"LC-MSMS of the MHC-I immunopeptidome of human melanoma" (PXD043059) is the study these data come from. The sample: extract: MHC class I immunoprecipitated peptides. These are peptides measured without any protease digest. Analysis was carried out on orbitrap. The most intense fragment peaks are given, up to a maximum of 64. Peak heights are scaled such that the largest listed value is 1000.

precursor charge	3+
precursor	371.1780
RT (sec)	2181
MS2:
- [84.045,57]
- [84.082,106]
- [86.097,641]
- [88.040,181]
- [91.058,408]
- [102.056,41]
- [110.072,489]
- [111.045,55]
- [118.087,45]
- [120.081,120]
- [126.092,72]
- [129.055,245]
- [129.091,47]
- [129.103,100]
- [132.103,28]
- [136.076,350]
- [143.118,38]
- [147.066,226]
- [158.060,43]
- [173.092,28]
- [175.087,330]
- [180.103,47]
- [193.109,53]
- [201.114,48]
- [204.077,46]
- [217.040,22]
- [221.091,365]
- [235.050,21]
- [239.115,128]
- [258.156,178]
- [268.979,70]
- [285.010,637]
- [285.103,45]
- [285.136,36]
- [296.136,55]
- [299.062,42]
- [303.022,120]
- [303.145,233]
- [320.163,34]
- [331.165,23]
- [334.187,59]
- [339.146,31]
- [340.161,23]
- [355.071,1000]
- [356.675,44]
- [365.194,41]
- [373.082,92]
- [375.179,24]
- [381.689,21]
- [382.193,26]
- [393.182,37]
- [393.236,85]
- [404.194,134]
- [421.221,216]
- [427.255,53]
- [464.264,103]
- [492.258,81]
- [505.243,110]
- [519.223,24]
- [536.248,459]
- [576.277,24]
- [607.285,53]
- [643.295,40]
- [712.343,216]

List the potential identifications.
RTYDATTHF (0.99)

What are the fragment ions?
| m/z | ion |
|---|---|
| 88.040 | D immonium |
| 110.072 | H immonium |
| 120.081 | F immonium |
| 136.076 | Y immonium |
| 258.156 | b2 |
| 285.136 | y2-H2O |
| 303.145 | y2 |
| 340.161 | internal-TTH |
| 404.194 | y3 |
| 421.221 | b3 |
| 505.243 | y4 |
| 519.223 | b4-NH3 |
| 536.248 | b4 |
| 576.277 | y5 |
| 607.285 | b5 |

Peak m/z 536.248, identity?
m/z: 536.248 | Ion: b4 | Description: the first 4 residues (RTYD), charge 1+

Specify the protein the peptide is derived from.
Rab GDP dissociation inhibitor beta (GDI2, P50395), residues 402 to 410.